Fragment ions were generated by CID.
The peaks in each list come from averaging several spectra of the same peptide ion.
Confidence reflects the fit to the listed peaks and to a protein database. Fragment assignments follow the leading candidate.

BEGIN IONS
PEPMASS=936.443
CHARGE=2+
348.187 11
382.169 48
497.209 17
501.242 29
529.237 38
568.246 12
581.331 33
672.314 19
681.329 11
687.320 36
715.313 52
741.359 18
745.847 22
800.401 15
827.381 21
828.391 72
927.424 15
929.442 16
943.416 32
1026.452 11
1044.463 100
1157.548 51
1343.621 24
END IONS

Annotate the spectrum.
b_8 1044.46, b_6 828.39, b_5 715.31, y_10 1157.55, b_3 382.17, b_4 529.24, a_5 687.32, y_5 581.33, y_8 943.42, a_4 501.24, y_11 1343.62, y_12^2 745.85, y_13^2 827.38, y_11^2 672.31, y_6 741.36, YFW internal 497.21, b_7 929.44, a_6 800.40, prec-H2O^2 927.42, AYFW internal 568.25, b_8-H2O 1026.45

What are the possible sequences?
#1 FAYFWITDSC(+57.02)PHTVK - very strong, 99%

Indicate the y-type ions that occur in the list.
y5, y6, y8, y10, y11, y12 and y13.